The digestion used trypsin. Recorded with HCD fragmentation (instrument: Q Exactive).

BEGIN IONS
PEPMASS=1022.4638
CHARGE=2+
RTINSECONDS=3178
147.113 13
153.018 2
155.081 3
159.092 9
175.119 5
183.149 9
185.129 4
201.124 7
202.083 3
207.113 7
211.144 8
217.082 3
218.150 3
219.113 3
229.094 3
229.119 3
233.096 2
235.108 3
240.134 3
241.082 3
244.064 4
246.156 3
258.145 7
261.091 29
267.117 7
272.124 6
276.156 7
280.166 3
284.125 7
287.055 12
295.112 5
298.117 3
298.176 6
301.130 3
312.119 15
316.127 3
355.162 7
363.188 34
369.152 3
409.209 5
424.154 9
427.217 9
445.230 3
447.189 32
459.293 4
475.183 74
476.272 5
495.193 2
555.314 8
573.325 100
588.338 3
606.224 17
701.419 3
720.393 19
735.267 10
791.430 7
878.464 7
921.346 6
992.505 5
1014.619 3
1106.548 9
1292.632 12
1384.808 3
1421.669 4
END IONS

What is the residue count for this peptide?
It contains 17 residues.

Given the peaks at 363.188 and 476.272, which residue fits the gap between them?
Gap: 113.084 | Match: leucine or isoleucine (L/I) | Residue mass: 113.084

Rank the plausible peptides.
  QEAYMEWNNSAFPLSEK - 99%

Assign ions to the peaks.
147.11	y1
276.16	y2
363.19	y3
476.27	y4
573.33	y5
720.39	y6
791.43	y7
878.46	y8
992.51	y9
1106.55	y10
1292.63	y11
1421.67	y12
258.15	y2-H2O
555.31	y5-H2O
241.08	b2-NH3
312.12	b3-NH3
475.18	b4-NH3
606.22	b5-NH3
735.27	b6-NH3
921.35	b7-NH3
183.15	int(PL-CO)
201.12	int(LS)
202.08	int(NS)
207.11	int(AY-CO)
211.14	int(PL)
217.08	int(SE)
219.11	int(AF)
229.09	int(NN)
233.10	int(ME-CO)
235.11	int(AY)
261.09	int(ME)
267.12	int(YM-CO)
280.17	int(PLS-H2O)
295.11	int(YM)
298.12	int(EW-H2O)
298.18	int(PLS)
301.13	int(WN)
316.13	int(EW)
424.15	int(YME)
427.22	int(PLSE)
495.19	int(EAYM)
159.09	immonium W

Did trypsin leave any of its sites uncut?
None were missed.

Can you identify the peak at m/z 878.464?
The peak at m/z 878.464 comes from y8, that is, the last 8 residues (SAFPLSEK), charge 1+.

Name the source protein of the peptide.
DegT/DnrJ/EryC1/StrS family aminotransferase (PL14_07270, A0ABD4QTQ0), residues 324 to 340 (other genes whose proteins hold it: 1).